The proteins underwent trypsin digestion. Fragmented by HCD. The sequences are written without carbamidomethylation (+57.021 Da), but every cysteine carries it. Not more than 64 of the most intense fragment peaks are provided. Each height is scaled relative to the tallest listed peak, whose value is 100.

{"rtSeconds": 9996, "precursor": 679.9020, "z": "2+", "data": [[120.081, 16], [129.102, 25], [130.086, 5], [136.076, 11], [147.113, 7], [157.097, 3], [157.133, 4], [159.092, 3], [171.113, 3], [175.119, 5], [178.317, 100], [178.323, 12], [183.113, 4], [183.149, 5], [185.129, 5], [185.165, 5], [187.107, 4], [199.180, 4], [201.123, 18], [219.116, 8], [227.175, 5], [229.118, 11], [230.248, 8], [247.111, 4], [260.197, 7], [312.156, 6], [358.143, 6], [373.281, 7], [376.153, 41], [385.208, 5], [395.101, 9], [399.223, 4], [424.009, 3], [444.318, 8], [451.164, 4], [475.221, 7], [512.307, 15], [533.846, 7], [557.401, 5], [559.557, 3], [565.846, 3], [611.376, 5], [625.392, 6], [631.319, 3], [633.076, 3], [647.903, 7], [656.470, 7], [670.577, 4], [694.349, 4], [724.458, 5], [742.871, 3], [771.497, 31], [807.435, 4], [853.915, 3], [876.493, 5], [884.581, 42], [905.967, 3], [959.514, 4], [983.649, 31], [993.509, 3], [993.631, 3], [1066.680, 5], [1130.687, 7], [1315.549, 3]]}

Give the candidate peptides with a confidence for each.
DLM(+15.99)VLDVLALIK, probability 99%

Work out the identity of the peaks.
{"y(1)": 147.113, "y(2)": 260.197, "y(3)": 373.281, "y(4)": 444.318, "y(5)": 557.401, "y(6)": 656.470, "y(7)": 771.497, "y(8)": 884.581, "y(9)": 983.649, "y(10)": 1130.687, "y(10)^2": 565.846, "b(2)": 229.118, "b(3)": 376.153, "b(4)": 475.221, "y(1)-18": 129.102, "y(1)-17": 130.086, "y(10)-64": 1066.680, "y(10)-64^2": 533.846, "b(3)-64": 312.156, "b(3)-18": 358.143, "a(2)": 201.123, "precursor-64^2": 647.903, "int(LA-28)": 157.133, "int(LA)": 185.129, "int(LI-28)": 199.180, "int(M(+15.99)V-28)": 219.116, "int(LI)": 227.175, "int(M(+15.99)V)": 247.111, "int(DVLA)": 399.223}

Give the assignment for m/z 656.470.
The m/z 656.470 peak is y(6), meaning the last 6 residues (VLALIK), charge 1+.

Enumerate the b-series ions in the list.
b2, b3 and b4.

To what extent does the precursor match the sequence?
The calculated m/z comes out at 679.9018, for an error of +0.3 ppm.

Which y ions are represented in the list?
y1, y2, y3, y4, y5, y6, y7, y8, y9 and y10.